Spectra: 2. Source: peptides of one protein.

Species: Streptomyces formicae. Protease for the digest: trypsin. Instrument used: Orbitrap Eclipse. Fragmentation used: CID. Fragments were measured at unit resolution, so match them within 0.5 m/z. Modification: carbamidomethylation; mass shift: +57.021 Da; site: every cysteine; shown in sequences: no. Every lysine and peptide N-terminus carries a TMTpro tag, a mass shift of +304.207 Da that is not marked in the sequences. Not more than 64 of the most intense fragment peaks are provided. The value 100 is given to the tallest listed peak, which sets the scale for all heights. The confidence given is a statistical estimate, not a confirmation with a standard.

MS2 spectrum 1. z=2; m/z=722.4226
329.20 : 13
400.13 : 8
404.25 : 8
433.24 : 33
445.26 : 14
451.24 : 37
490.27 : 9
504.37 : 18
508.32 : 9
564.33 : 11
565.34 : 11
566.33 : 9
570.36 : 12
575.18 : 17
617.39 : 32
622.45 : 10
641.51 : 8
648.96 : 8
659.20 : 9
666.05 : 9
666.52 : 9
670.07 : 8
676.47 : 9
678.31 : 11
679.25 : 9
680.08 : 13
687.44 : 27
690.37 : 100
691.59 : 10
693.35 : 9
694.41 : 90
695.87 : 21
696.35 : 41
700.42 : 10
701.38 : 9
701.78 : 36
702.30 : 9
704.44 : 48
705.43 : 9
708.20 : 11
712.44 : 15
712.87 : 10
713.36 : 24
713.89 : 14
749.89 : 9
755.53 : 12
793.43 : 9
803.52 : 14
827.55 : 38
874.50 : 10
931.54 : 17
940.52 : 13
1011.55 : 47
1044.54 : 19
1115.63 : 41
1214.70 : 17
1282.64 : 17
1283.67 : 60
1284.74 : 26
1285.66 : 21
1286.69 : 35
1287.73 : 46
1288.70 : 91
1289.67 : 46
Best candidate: QAIWAGIAPGR
Assignment confidence: 99%
Close rivals: nothing close
Marked peaks: 329.20 y3, 400.13 y4, 433.24 b1, 504.37 b2, 570.36 y6, 617.39 b3, 713.36 precursor-H2O^2, 803.52 b4, 827.55 y8, 874.50 b5, 931.54 b6, 940.52 y9, 1011.55 y10, 1044.54 b7, 1115.63 b8

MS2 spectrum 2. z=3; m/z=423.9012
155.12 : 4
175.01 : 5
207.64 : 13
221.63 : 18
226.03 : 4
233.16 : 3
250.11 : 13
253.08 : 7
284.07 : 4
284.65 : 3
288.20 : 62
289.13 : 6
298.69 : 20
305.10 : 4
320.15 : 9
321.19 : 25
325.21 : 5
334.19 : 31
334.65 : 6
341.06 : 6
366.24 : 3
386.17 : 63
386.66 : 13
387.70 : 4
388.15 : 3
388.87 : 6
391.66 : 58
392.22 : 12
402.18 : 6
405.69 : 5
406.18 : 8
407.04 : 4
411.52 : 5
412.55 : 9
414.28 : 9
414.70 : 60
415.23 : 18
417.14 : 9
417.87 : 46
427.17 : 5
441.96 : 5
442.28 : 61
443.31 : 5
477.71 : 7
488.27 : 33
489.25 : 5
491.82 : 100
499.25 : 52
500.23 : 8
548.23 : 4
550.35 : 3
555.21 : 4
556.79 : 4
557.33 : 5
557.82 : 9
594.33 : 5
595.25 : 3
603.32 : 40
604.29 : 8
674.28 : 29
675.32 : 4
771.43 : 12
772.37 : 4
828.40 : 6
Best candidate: HGPADAELR
Assignment confidence: 99%
Close rivals: nothing close
Marked peaks: 221.63 b1^2, 250.11 b2^2, 288.20 y2, 298.69 b3^2, 334.19 b4^2, 386.17 y7^2, 391.66 b5^2, 406.18 y8-NH3^2 or y8-H2O^2, 414.28 a1, 414.70 y8^2, 417.14 y3, 417.87 precursor-H2O^3, 442.28 b1, 443.31 b1 iso1, 488.27 y4, 489.25 y4 iso1, 491.82 b7^2, 499.25 b2, 500.23 b2 iso1, 603.32 y5, 604.29 y5 iso1, 674.28 y6, 675.32 y6 iso1, 771.43 y7, 772.37 y7 iso1, 828.40 y8

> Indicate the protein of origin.
Glutamate--cysteine ligase EgtA (egtA, A0A291QLU3).

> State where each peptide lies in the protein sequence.
QAIWAGIAPGR (221-231), HGPADAELR (376-384).

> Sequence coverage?
Residues covered: 20; residues in the protein: 458; coverage: 4%.